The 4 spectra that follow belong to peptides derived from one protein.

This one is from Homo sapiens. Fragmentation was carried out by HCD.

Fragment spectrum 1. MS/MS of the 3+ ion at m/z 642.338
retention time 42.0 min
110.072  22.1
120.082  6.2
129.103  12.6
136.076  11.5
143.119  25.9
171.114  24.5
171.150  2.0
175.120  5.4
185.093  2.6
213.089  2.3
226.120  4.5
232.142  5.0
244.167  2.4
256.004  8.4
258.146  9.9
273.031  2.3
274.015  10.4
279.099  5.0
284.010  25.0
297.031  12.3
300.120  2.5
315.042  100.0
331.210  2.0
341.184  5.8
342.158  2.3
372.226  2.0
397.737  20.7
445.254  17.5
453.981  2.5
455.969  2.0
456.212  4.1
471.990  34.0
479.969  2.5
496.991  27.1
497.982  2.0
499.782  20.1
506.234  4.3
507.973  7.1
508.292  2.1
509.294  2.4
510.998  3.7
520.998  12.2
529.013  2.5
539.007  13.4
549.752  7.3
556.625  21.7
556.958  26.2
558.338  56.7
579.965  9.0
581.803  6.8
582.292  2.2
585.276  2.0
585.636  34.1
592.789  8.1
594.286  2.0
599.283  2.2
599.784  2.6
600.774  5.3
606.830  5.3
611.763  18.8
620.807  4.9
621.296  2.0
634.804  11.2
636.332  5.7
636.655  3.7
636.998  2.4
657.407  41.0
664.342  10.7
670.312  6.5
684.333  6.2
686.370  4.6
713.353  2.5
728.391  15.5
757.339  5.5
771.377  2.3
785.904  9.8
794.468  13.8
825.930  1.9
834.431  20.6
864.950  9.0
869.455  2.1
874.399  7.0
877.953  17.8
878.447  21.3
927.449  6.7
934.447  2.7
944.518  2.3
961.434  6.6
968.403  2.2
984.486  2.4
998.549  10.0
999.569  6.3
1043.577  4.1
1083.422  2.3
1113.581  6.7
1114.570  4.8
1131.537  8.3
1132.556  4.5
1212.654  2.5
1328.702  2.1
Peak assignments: y1 175.120; y2 232.142; y3 331.210; y4 445.254; y5 558.338; y6 657.407; y7 794.468; y7^2 397.737; y9 998.549; y9^2 499.782; y10 1113.581; y11 1212.654; y11^2 606.830; y12^2 664.342; y13^2 728.391; y14^2 785.904; y15^2 834.431; y15^3 556.625; y16^2 877.953; y16^3 585.636; b2 171.114; b3 258.146; b7 713.353; b9 927.449; b11 1131.537; b12^2 634.804; b13^2 684.333; y15-NH3^2 825.930; a2 143.119; p-H2O^3 636.332; p-NH3^3 636.655; internal SP 185.093; internal PD 213.089; internal SPD 300.120; internal PDK 341.184; internal GFH 342.158; internal PDKD 456.212; internal PDKDVD 670.312; imm(H) 110.072; imm(F) 120.082; y15^3 13C 556.958
Proposed sequence: AVSPDKDVDGFHVINVGR
ID confidence: very high

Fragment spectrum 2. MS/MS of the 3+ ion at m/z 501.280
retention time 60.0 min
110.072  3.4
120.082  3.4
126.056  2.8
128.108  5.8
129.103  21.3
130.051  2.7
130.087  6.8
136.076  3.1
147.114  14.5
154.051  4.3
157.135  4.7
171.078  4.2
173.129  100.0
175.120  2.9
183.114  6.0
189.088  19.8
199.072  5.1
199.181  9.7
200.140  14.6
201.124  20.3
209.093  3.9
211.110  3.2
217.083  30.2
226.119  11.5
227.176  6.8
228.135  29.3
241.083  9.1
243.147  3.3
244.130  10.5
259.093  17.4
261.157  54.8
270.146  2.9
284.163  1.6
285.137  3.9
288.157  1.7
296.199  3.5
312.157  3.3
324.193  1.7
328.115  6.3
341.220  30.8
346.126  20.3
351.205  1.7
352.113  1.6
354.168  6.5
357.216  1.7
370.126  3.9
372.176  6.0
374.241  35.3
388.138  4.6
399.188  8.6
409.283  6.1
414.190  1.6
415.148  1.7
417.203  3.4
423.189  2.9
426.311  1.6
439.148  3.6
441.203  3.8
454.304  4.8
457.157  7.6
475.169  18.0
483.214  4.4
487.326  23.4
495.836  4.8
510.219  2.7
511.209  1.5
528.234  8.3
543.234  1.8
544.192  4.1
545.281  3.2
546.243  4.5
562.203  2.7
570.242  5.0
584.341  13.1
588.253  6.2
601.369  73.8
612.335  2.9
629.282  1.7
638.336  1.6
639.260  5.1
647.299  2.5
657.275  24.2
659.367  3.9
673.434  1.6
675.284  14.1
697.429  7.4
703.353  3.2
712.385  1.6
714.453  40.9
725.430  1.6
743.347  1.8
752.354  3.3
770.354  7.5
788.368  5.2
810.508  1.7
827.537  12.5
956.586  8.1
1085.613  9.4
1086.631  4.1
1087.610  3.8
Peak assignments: y1 147.114; y2 261.157; y3 374.241; y4 487.326; y5 601.369; y6 714.453; y7 827.537; y8 956.586; b2 201.124; b3 288.157; b4 417.203; b5 546.243; b6 675.284; b7 788.368; y1-H2O 129.103; y1-NH3 130.087; y2-H2O 243.147; y2-NH3 244.130; y3-NH3 357.216; y5-NH3 584.341; y6-NH3 697.429; y7-NH3 810.508; b2-H2O 183.114; b3-H2O 270.146; b4-H2O 399.188; b5-H2O 528.234; b6-H2O 657.275; b7-H2O 770.354; a2 173.129; internal SE-CO 189.088; internal SE-H2O 199.072; internal LL-CO 199.181; internal LN-CO 200.140; internal SE 217.083; internal LL 227.176; internal LN 228.135; internal EE-H2O 241.083; internal EE 259.093; internal SEE-H2O 328.115; internal LLN 341.220; internal SEE 346.126; internal EEL-H2O 354.168; internal EEE-H2O 370.126; internal EEL 372.176; internal EEE 388.138; internal LLNL 454.304; internal SEEE 475.169
Proposed sequence: SISEEELLNLINK
ID confidence: very high

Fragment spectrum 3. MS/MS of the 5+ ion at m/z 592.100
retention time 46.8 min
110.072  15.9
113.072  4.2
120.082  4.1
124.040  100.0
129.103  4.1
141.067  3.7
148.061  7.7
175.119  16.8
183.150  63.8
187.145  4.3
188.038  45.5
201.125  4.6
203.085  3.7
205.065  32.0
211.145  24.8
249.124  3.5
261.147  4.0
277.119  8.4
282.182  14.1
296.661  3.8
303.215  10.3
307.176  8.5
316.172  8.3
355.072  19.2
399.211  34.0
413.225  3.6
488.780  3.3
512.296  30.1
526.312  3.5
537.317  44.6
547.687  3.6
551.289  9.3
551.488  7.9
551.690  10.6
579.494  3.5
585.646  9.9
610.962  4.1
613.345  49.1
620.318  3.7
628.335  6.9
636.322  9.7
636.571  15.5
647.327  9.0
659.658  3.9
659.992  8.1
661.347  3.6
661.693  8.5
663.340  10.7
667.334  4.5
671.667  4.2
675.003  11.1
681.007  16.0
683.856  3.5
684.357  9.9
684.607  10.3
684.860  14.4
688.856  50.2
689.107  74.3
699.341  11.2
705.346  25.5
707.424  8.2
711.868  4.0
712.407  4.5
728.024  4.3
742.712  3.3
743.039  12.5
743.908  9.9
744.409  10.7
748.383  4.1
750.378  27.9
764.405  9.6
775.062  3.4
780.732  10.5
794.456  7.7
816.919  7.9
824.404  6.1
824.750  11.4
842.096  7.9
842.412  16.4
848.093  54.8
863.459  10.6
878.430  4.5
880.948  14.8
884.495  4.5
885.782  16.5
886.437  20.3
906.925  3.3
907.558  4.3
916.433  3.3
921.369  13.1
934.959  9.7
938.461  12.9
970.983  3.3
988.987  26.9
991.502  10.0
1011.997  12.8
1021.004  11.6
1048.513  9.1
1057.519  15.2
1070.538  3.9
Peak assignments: y1 175.119; y3 399.211; y4 512.296; y5 613.345; y5^2 307.176; y6 712.407; y8 884.495; y13^2 683.856; y14^2 748.383; y15^2 816.919; y17^2 880.948; y18^2 938.461; y19^2 988.987; y19^3 659.658; y20^2 1057.519; y20^3 705.346; y21^3 743.039; y22^3 780.732; y23^3 824.404; y24^3 848.093; y25^3 885.782; y26^5 551.289; b2 205.065; y20-H2O^2 1048.513; b2-CH4SO 141.067; internal PIA 282.182; internal IAM 316.172; internal PIAM 413.225; imm(H) 110.072; y26^5 13C 551.488; y26^5 13C2 551.690; y19^3 13C 659.992
Proposed sequence: GM(ox)PIAMLLHTDGAHERPGGDATVTISHR
ID confidence: high

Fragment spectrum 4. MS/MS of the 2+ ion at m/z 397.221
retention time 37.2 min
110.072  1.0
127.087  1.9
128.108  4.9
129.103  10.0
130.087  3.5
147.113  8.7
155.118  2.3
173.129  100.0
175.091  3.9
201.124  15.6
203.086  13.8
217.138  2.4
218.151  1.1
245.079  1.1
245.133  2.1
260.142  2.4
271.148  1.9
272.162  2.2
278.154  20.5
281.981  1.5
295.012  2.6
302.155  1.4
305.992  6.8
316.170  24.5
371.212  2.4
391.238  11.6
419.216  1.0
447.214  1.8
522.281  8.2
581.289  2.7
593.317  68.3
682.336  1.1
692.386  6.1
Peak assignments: y1 147.113; y2 278.154; y3 391.238; y4 522.281; y5 593.317; y6 692.386; b2 201.124; b3 272.162; y1-H2O 129.103; y1-NH3 130.087; y2-H2O 260.142; a2 173.129; internal AM-CO 175.091; internal AM 203.086; internal ML-CO 217.138; internal ML 245.133; internal VAM 302.155; internal AML 316.170; internal AMLM 447.214
Proposed sequence: TVAMLMK
ID confidence: very high

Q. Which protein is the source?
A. Bifunctional methylenetetrahydrofolate dehydrogenase/cyclohydrolase, mitochondrial (MTHFD2, P13995).

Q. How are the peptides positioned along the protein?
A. SISEEELLNLINK (107-119), AVSPDKDVDGFHVINVGR (147-164), GMPIAMLLHTDGAHERPGGDATVTISHR (206-233), TVAMLMK (316-322).

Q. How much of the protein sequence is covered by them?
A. 66 of 350 residues covered (19%).